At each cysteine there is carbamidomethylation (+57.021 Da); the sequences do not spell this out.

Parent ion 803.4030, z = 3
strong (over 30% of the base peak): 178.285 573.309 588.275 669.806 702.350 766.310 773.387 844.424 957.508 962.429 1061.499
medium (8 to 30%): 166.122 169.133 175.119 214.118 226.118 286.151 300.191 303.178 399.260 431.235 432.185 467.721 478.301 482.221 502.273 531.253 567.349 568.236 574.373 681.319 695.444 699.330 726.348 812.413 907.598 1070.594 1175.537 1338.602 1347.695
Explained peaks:
175.119	y1 +R
303.178	y2 +Q
431.235	y3 +Q
502.273	y4 +A
573.309	y5 +A
702.350	y6 +E
773.387	y7 +A
844.424	y8 +A
957.508	y9 +L
1070.594	y10 +L
1347.695	y12 +NY
766.310	b7
432.185	b8^2+ +P
962.429	b9 +V
1061.499	b10 +V
531.253	b10^2+
1175.537	b11 +N
588.275	b11^2+
1338.602	b12 +Y
669.806	b12^2+
726.348	b13^2+ +L
286.151	y2-NH3
214.118	internal VN
226.118	internal QP
Possible sequences:
1) NADHAEQPVVNYLLAAEAAQQR, 99%
Molecular formula: C103H162N32O35 | Precursor mass error: -0.4 ppm | Share of listed intensity explained: 68% | Backbone bonds with an ion: 15 of 21 | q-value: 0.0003 | From protein: Protein HemY (hemY, P0ACB9) | Location: 110-131 | Organism: Escherichia coli | Observed mass: 2407.187 Da

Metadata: The sample material stems from Escherichia coli. Anti-FLAG pulldown with TEV elution; sulfo-SDA crosslinking (50-1000 µM) with UV stimulation at 365 nm; LysC/trypsin digestion; Superdex peptide SEC fractionation; nanoLC on 50 cm EASY-Spray C18; Orbitrap Fusion Lumos DDA with HCD; xiSEARCH. Recorded for this sample: run type: fraction series; strain: K12; material: affinity pull-down eluate from cell lysate; genotype: SPA-tagged yacL; treatment: anti-FLAG pull-down, bait YacL; extract: sulfo-SDA crosslinked tryptic peptides, peptide size exclusion fraction; fraction: SEC fraction 08. Digestion: trypsin. The mass spectrometer was Orbitrap Fusion Lumos.